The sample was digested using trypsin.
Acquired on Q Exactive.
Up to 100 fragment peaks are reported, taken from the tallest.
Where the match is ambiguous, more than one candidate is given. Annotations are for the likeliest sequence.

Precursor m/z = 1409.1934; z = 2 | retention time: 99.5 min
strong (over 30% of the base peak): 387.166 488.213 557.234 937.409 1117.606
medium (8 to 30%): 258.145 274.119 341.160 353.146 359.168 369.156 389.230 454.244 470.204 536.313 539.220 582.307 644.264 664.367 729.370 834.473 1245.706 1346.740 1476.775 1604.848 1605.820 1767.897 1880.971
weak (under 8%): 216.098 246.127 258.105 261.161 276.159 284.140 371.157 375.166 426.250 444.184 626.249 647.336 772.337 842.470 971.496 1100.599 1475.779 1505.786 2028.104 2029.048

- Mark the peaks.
  y_2 276.159
y_4 536.313
y_5 664.367
y_7 834.473
y_9 1117.606
y_10 1245.706
y_11 1346.740
y_12 1475.779
y_13 1604.848
y_14 1767.897
y_15 1880.971
b_3 387.166
b_4 488.213
b_8 937.409
y_2-H2O 258.145
y_5-NH3 647.336
y_9-NH3 1100.599
b_3-H2O 369.156
b_4-H2O 470.204
b_5-H2O 557.234
b_6-H2O 644.264
b_7-H2O 772.337
a_3 359.168
int(SQ) 216.098
int(FL) 261.161
int(SW) 274.119
int(PW) 284.140
int(PWG) 341.160
int(SWT) 375.166
int(PWGI) 454.244
int(PWGIQ) 582.307
int(PWGIQF) 729.370
y_12 13C 1476.775

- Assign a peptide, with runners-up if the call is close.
  1. [Acetyl]-ASWTSSQFLYEETKPWGIQFLEK (confident)

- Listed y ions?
  y2, y4, y5, y7, y9, y10, y11, y12, y13, y14 and y15.

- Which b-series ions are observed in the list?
  b3, b4 and b8.

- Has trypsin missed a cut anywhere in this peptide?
  None were missed.